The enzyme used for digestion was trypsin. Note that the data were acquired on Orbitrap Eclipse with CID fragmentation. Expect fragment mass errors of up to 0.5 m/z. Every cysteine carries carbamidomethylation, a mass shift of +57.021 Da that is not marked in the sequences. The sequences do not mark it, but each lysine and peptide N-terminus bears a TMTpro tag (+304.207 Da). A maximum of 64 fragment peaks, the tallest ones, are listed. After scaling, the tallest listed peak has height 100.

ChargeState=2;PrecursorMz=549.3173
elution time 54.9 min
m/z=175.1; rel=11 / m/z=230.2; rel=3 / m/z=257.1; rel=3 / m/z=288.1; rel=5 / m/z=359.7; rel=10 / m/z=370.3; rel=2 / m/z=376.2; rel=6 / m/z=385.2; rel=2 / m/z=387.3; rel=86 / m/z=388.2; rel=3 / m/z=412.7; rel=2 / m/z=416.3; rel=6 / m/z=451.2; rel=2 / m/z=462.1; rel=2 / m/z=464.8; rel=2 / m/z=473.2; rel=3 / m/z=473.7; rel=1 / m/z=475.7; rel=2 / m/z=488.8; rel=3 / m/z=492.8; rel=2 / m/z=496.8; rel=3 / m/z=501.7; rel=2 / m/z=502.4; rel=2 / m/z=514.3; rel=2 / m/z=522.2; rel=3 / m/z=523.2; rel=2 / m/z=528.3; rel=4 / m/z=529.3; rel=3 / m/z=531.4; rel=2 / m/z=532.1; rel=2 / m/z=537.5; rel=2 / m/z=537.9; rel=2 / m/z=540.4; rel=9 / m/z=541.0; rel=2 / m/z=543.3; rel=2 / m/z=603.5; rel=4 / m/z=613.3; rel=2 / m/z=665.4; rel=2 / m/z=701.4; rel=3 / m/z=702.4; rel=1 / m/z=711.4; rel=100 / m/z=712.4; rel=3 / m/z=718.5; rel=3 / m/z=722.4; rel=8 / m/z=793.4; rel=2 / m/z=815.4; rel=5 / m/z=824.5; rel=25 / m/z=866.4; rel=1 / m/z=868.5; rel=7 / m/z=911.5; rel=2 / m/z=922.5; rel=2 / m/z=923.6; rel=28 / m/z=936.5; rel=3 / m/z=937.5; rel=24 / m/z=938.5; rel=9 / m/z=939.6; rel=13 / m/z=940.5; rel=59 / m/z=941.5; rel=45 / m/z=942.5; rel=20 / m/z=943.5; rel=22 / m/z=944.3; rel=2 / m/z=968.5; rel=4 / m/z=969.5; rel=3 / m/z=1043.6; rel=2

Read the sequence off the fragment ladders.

At charge 2+, a precursor m/z of 549.3173 gives a neutral mass of 1096.620 Da.

From a start of water plus a proton (19.018), the y ions read from the C-terminal end:
y1 175.1: +156.1 = R
y3 387.3: +212.2 = a gap, perhaps D + P, or L/I + V
y4 502.4: +115.1 = D
y6 722.4: +220.0 = a gap, perhaps G + Y
Difference between MH+ and the last y ion: 375.2 = A with the terminal +304.21

b series (read from the N-terminus; start 1.007, a proton):
b1 376.2: +375.2 = A with the terminal +304.21
b? 711.4: +335.2 = an open gap
b? 824.5: +113.1 = L/I
b? 923.6: +99.1 = V
Whole peptide (MH+, less water) minus the last b ion: 156.0 = R

Putting the steps together: A[220.0]DLVR. This is not a full sequence. I and L are not distinguished.

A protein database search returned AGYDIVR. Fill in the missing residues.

The gap of 220.0 is GY, calculated 220.085.
Whole peptide: calculated 1096.620 Da, measured 1096.620.

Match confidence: very high
Fragment ions: y1 = 175.1, y2-NH3 = 257.1, b1 = 376.2, y3 = 387.3, y3 M+1 = 388.2, y4 = 502.4, prec-H2O²⁺ = 540.4, b4 = 711.4, b4 M+1 = 712.4, y6 = 722.4, b5 = 824.5, b6 = 923.6